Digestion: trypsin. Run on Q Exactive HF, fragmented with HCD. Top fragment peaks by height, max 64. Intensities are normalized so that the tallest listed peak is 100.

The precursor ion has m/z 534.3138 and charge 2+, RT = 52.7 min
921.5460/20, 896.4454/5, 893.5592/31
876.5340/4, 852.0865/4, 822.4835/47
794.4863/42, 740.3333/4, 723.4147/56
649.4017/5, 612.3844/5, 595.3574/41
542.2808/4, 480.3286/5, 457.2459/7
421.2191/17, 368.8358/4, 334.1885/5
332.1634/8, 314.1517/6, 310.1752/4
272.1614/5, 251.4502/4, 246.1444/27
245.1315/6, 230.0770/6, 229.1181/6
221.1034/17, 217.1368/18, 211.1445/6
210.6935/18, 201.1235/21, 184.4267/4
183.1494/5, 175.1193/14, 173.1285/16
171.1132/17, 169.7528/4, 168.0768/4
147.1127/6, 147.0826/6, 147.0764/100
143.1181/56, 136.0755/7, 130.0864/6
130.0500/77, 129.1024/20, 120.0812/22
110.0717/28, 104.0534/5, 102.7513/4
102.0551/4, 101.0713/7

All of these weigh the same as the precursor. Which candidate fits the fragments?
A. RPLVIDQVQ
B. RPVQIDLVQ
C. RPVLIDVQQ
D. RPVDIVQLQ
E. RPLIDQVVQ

RPLIDQVVQ, choice E. Count of matched b and y ions: 4 for A, 4 for B, 2 for C, 2 for D and 7 for E.

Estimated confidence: 99%
Peak labels: 101.0713 (immonium Q) | 130.0500 (y1-NH3) | 147.0764 (y1) | 183.1494 (internal-PL-CO) | 211.1445 (internal-PL) | 229.1181 (y2-NH3) | 246.1444 (y2) | 480.3286 (b4) | 595.3574 (b5) | 723.4147 (b6) | 794.4863 (a7) | 822.4835 (b7) | 893.5592 (a8) | 921.5460 (b8)